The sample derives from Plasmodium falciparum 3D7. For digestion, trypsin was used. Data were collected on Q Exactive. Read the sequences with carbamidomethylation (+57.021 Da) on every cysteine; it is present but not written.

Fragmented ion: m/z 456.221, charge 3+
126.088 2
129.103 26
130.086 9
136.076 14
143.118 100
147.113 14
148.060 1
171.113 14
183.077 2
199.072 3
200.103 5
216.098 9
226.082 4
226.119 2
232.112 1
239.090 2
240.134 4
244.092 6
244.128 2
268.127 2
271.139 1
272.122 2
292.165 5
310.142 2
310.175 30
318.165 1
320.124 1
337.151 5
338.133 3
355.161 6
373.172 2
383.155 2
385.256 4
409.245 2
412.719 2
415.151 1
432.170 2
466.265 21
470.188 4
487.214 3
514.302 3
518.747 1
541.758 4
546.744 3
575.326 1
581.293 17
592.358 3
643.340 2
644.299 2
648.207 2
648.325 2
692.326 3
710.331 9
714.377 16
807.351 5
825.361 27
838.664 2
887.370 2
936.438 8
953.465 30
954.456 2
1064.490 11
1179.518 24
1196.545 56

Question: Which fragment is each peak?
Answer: 129.103: y1-H2O, 130.086: y1-NH3, 136.076: Imm-Y, 143.118: a2, 147.113: y1, 171.113: b2, 216.098: internal NE-CO, 226.082: internal NE-H2O, 244.092: internal NE, 244.128: internal KD, 268.127: b3-NH3, 272.122: internal N(deam)GV, 292.165: y2-H2O, 310.175: y2, 355.161: internal EKD-H2O, 373.172: internal EKD, 409.245: y3, 466.265: y4, 487.214: internal NEKD, 541.758: y9 2+, 581.293: y5, 692.326: y6-H2O, 710.331: y6, 807.351: y7-H2O, 825.361: y7, 936.438: y8-NH3, 953.465: y8, 1064.490: y9-H2O, 1179.518: y10-NH3, 1196.545: y10

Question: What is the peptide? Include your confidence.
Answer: GINEKDEN(deam)GVYK
Posterior probability: 0.99

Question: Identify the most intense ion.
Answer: That's a2 at m/z 143.118, in other words the first 2 residues (GI), charge 1+, minus CO.

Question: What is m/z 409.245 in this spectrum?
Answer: The ion observed at m/z 409.245 is y3. It represents the last 3 residues (VYK), charge 1+.